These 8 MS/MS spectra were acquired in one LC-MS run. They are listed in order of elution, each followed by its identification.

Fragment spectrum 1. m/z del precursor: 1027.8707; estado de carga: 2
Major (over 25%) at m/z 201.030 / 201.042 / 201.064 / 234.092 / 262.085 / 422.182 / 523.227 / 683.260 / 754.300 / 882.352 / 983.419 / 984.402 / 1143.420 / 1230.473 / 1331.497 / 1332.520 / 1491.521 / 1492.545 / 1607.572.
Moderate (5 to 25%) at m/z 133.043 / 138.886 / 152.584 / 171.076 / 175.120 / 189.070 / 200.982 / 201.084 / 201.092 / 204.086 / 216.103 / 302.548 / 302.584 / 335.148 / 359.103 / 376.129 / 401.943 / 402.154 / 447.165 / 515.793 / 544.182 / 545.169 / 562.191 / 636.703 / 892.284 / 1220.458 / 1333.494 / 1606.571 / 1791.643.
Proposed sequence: C(cam)TGGADC(cam)TSC(cam)TQAC(cam)TSC(cam)R via the M+2 peak, probability 99%
Explained peaks: y6 = 754.30; y5 = 683.26; y10 = 1230.47; y4 = 523.23; y8 = 983.42; y9 = 1143.42; y3 = 422.18; y7 = 882.35; y11 = 1331.50; a2 = 234.09; b2 = 262.09; y12 = 1491.52; y13 13C = 1607.57; b4 = 376.13; y13 = 1606.57; a1 = 133.04; y1 = 175.12; b5 = 447.17; b6 = 562.19; y16 = 1791.64; y2 = 335.15; b9-H2O = 892.28; b6-H2O = 544.18

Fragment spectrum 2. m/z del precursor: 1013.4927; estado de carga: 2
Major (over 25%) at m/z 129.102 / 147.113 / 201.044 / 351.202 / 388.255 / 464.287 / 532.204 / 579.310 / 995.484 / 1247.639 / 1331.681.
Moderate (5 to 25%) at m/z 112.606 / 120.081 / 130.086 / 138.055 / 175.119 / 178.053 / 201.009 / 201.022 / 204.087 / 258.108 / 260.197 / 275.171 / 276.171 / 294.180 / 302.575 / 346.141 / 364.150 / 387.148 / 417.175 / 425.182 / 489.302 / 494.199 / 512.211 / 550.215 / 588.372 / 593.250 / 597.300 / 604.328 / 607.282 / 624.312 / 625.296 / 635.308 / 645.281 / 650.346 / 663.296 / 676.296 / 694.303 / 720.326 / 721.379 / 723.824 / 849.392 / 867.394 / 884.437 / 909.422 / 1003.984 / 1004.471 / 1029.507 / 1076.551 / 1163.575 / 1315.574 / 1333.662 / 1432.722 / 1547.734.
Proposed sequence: DSFKDTPASGSQSIDTGAIK via the M+1 peak, probability 99%
Explained peaks: y1-H2O = 129.10; y14 = 1331.68; y4 = 388.26; y1 = 147.11; F immonium = 120.08; y5 = 489.30; b6 = 694.30; y15 = 1432.72; b5 = 593.25; y16 = 1547.73; y2 = 260.20; prec-H2O++ = 1003.98; prec-NH3++ = 1004.47; y6 = 604.33; y1-NH3 = 130.09; b6-H2O = 676.30; y11 = 1076.55; y12 = 1163.58

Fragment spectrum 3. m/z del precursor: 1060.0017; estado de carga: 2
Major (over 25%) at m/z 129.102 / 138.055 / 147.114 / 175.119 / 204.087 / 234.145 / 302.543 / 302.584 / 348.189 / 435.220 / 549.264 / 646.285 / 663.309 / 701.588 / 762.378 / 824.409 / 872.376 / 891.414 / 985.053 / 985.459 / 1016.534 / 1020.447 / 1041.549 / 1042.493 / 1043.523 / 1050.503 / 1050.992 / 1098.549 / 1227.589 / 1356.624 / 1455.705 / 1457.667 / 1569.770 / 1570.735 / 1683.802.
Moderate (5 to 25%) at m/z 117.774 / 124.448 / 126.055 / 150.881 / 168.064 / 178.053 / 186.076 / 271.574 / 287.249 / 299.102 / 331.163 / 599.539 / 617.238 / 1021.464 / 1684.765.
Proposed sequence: AAEAERDELLEEVNNSNSK via the M+1 peak, probability 99%
Explained peaks: prec-NH3++ = 1050.99; b12 = 1356.62; b10 = 1098.55; y1-H2O = 129.10; b13 = 1455.71; b8 = 872.38; b11 = 1227.59; b9 = 985.46; y6 = 663.31; y7 = 762.38; prec-H2O++ = 1050.50; y8 = 891.41; y1 = 147.11; y4 = 435.22; y5 = 549.26; b14 = 1569.77; y6-NH3 = 646.29; y2 = 234.15; y9 = 1020.45; b15 = 1683.80; y3 = 348.19; y3-NH3 = 331.16

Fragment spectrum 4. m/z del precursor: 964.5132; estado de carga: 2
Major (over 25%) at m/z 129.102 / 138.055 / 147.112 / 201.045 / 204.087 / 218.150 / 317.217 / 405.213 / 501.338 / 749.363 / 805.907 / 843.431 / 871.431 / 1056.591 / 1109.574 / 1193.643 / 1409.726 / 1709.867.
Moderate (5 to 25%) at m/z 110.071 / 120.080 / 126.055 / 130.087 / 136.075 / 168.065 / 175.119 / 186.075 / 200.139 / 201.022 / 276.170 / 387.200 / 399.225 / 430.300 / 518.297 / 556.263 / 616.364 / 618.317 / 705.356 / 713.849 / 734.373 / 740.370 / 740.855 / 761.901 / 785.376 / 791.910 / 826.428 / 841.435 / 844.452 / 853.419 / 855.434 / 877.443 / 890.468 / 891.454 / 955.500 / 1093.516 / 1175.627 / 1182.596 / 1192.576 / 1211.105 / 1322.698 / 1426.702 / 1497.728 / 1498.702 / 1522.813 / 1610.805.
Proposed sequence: FKEISEHPETIDALVAK via the M+1 peak, probability 99%
Explained peaks: y10 = 1056.59; y1-H2O = 129.10; b7 = 871.43; y2 = 218.15; b13++ = 749.36; y3 = 317.22; y1 = 147.11; b14++ = 805.91; y11 = 1193.64; b3 = 405.21; y5 = 501.34; a7 = 843.43; b15 = 1709.87; y13 = 1409.73; b14 = 1610.81; b2 = 276.17; b12++ = 713.85; b6 = 734.37; b15++ = 855.43; y2-H2O = 200.14; y1-NH3 = 130.09; b4 = 518.30; F immonium = 120.08; b13 = 1497.73; H immonium = 110.07; int DALV = 399.23; y14++ = 761.90; y15++ = 826.43; y4 = 430.30; b7-H2O = 853.42; y14 = 1522.81; b13-NH3++ = 740.86; y6 = 616.36; y16++ = 890.47; y13++ = 705.36; y12 = 1322.70; prec-NH3++ = 955.50; b3-H2O = 387.20; int PETID = 556.26; y11-H2O = 1175.63

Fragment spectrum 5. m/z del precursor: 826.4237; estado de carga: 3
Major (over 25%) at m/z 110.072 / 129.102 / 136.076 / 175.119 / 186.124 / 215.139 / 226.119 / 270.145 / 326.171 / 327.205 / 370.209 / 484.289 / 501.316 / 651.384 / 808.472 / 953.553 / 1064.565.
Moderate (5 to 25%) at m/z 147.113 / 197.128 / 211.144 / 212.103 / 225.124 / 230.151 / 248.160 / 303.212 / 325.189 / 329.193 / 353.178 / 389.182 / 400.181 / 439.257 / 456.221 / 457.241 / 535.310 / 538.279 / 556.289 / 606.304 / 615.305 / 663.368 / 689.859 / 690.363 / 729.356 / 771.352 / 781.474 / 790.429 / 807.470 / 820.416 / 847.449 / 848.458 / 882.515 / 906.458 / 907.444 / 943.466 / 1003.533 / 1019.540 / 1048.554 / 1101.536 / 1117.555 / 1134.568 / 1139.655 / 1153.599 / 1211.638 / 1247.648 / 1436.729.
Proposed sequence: ELGYKPEFHQLDINEQSSITK via the M+1 peak, probability 90%
Explained peaks: y1-H2O = 129.10; a2 = 215.14; H immonium = 110.07; Y immonium = 136.08; y2 = 248.16; y16++ = 943.47; y10 = 1134.57; y11 = 1247.65; y1 = 147.11; y8 = 906.46; y9 = 1019.54; b2-H2O = 225.12; b12++ = 729.36; b10++ = 615.31; y6 = 663.37; y5 = 535.31; y19++ = 1117.56; b9 = 1101.54; prec-NH3+++ = 820.42; b10-H2O++ = 606.30; b15++ = 907.44; y2-H2O = 230.15

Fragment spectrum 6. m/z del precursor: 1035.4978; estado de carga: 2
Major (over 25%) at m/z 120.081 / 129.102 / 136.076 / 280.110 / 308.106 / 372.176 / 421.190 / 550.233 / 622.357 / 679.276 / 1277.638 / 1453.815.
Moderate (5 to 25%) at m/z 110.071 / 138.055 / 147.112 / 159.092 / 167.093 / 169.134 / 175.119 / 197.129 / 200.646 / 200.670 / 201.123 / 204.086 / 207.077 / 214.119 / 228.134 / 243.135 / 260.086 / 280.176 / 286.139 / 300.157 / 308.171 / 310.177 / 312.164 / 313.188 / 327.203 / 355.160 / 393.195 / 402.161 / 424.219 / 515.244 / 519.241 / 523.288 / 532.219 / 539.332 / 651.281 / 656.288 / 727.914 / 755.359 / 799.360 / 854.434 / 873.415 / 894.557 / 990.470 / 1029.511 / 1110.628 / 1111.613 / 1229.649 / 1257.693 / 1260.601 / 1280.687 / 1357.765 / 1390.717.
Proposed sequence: C(cam)FIEEIPDETNVVVNYK via the M+1 peak, probability 99%
Explained peaks: y11 = 1277.64; b2 = 308.11; b3 = 421.19; a2 = 280.11; b5 = 679.28; y1-H2O = 129.10; Y immonium = 136.08; b4 = 550.23; F immonium = 120.08; y5 = 622.36; int IEE = 372.18; y4 = 523.29; int PDETNV = 656.29; int NVV = 313.19; y1 = 147.11; int IE = 243.14; y3 = 424.22; y12 = 1390.72; int FIEE = 519.24; a5 = 651.28; a3 = 393.20; b4-H2O = 532.22; y11-NH3 = 1260.60; int NV = 214.12; y2 = 310.18

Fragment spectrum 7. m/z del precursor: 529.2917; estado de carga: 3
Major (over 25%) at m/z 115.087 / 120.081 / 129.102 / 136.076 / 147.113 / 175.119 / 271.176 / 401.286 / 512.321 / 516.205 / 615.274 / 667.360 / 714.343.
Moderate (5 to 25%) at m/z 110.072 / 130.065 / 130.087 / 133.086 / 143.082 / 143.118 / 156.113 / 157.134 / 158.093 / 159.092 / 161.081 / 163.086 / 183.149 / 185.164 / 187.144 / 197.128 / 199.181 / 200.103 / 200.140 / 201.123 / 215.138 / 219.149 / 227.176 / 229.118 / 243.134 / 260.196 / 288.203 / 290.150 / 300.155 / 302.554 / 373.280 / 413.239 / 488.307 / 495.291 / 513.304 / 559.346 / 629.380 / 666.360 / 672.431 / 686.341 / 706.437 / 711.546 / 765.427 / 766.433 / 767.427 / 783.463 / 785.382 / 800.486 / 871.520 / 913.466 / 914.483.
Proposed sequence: DRDEVVAQLADLIK via the M+1 peak, probability 99%
Explained peaks: b5 = 615.27; y1-H2O = 129.10; b6 = 714.34; b4 = 516.21; y1 = 147.11; y6 = 672.43; y5 = 559.35; y1-NH3 = 130.09; int LAD = 300.16; y2 = 260.20; b7 = 785.38; y4 = 488.31; y8 = 871.52; y7-NH3 = 783.46; int LADL = 413.24; y7 = 800.49; y3++ = 187.14; y3 = 373.28

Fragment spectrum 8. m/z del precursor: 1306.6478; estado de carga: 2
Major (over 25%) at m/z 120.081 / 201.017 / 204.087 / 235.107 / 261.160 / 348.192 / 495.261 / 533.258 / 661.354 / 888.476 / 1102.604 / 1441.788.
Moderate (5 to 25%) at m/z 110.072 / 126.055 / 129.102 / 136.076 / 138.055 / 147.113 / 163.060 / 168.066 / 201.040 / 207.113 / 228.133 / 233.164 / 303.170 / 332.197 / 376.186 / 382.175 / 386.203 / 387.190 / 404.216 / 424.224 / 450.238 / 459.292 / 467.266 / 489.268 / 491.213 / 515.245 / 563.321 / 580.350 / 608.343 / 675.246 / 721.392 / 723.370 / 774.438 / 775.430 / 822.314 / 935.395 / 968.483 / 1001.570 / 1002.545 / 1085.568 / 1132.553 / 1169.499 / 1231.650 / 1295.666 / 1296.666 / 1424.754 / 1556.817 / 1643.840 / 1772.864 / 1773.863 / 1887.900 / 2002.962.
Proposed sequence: YALFLDDESDPLETLNLKEQEK via the M+2 peak, probability 99%
Explained peaks: y12 = 1441.79; b3 = 348.19; b2 = 235.11; y5 = 661.35; F immonium = 120.08; b4 = 495.26; y7 = 888.48; y4 = 533.26; y9 = 1102.60; int LF = 261.16; a4 = 467.27; int LF-CO = 233.16; Y immonium = 136.08; a2 = 207.11; y1-H2O = 129.10; y6 = 774.44; int ALF = 332.20; y14 = 1643.84; y8 = 1001.57; int FLD = 376.19; y10 = 1231.65; y13 = 1556.82; y4-H2O = 515.25; int FLDD = 491.21; y17 = 2002.96; y12-NH3 = 1424.75; b10 = 1169.50; y3-H2O = 386.20; a5 = 580.35; b6 = 723.37; b5 = 608.34; y15 13C = 1773.86; y16 = 1887.90; int LN = 228.13; y3-NH3 = 387.19; int LFLD = 489.27; y15 = 1772.86; y1 = 147.11; y3 = 404.22; y12++ = 721.39; y9-NH3 = 1085.57

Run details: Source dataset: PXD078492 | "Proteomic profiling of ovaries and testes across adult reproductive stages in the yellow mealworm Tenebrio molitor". Sample from Tenebrio molitor. Recorded for this sample: material: ovary; time: 1 days post-eclosion. Digestion was done with trypsin. Fragmentation: HCD; instrument: Q Exactive HF.